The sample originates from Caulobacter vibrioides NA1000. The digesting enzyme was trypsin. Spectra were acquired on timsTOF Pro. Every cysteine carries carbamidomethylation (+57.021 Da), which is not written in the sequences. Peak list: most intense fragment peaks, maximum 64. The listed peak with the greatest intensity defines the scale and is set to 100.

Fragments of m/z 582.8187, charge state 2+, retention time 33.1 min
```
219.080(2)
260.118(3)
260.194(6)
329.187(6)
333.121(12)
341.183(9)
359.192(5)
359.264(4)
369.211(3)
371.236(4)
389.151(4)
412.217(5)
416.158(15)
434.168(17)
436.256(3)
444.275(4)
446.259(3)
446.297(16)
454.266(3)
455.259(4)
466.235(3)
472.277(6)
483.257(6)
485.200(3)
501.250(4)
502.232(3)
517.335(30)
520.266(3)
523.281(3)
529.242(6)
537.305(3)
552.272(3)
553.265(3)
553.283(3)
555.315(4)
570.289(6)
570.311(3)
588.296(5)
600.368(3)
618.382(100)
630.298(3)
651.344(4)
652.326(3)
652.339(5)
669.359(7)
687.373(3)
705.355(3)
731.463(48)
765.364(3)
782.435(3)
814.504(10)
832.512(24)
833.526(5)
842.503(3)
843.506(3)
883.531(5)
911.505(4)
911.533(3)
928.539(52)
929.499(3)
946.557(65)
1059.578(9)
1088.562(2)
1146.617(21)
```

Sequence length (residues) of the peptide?
It has 11 residues.

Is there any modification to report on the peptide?
No.

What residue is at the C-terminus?
Lysine (K)

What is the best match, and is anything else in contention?
1. SMNTLTASVIK (confidence 0.99)

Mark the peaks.
y6+ at 618.382, y9+ at 946.557, y9-H2O+ at 928.539, y7+ at 731.463, y5+ at 517.335, y8+ at 832.512, b4+ at 434.168, y4+ at 446.297, b4-H2O+ at 416.158, b3+ at 333.121, y8-H2O+ at 814.504, y10-H2O+ at 1059.578, y2+ at 260.194, b5-H2O+ at 529.242, TASV internal at 359.192, y3+ at 359.264, b6-H2O+ at 630.298, y6-H2O+ at 600.368, b2+ at 219.080

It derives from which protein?
Multifunctional fatty acid oxidation complex subunit alpha FadJ (CCNA_00074, A0A0H3C4F3), residues 24 to 34.